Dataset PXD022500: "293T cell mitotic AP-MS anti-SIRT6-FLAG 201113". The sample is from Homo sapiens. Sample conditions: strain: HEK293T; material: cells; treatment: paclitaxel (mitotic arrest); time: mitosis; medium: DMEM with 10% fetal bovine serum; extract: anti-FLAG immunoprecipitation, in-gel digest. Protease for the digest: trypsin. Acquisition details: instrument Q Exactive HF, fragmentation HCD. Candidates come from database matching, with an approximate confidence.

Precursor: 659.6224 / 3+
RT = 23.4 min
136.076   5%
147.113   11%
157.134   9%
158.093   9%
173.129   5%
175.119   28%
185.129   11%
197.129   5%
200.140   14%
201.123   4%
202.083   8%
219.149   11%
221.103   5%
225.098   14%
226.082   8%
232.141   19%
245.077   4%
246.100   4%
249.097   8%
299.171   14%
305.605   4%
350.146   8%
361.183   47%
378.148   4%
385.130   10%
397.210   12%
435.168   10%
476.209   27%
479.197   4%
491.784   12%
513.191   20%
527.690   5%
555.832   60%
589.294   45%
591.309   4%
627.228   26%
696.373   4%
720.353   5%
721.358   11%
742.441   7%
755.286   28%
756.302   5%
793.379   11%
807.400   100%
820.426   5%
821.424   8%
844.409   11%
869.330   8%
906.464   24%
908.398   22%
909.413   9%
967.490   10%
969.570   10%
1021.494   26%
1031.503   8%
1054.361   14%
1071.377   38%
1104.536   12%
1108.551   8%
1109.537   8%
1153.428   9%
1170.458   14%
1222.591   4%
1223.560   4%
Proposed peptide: HSC[Carbamidomethyl]QNQNSDVFALDEGR
Reliability: near certain, 99%
Mods: carbamidomethylation on C3 | Chemical formula: C79H121N27O31S | Theoretical neutral mass: 1975.8443 Da | Mass error: +0.6 ppm | Matched intensity: 61% | Bond coverage: 14 of 16 | Species: Homo sapiens | Observed mass: 1975.845 Da | Residues whose order the peaks leave open: H1-S2, F11-A12
Fragment assignments: 175.119 is y1, 232.141 is y2, 361.183 is y3, 476.209 is y4, 589.294 is y5, 807.400 is y7, 906.464 is y8, 1021.494 is y9, 225.098 is b2, 385.130 is b3, 513.191 is b4, 627.228 is b5, 755.286 is b6, 378.148 is b6++, 869.330 is b7, 435.168 is b7++, 1071.377 is b9, 1170.458 is b10, 158.093 is y1-NH3, 305.605 is b5-NH3++, 1054.361 is b9-NH3, 527.690 is b9-NH3++, 1153.428 is b10-NH3, 157.134 is internal-AL-CO, 185.129 is internal-AL, 202.083 is internal-NS, 245.077 is internal-DE